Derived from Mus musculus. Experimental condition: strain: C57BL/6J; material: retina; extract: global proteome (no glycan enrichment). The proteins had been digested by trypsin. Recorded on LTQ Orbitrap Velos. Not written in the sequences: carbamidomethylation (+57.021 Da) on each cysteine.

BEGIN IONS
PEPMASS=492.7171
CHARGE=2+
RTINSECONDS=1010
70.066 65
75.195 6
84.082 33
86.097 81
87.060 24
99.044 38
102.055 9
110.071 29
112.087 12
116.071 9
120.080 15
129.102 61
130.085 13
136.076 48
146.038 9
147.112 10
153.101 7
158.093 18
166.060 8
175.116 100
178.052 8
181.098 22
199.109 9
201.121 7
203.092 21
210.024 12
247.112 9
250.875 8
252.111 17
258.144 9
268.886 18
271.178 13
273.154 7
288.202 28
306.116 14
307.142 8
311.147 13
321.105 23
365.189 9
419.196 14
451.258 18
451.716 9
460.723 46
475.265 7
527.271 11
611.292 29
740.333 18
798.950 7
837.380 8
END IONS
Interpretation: M[Oxidation]PECYIR, 0.99
Formula: C41H65N11O13S2 | Mass error: -0.8 ppm | Bond coverage: 6 of 6 | Neutral mass: 983.420 Da | Order not shown by the fragments: none
Annotated peaks: y1 175.116, y2 288.202, y3 451.258, y4 611.292, y5 740.333, y6 837.380, y6++ 419.196, y1-NH3 158.093, y2-NH3 271.178, b2-CH4SO 181.098, immonium P 70.066, immonium L/I 86.097, immonium E 102.055, immonium R-NH3 112.087, immonium Y 136.076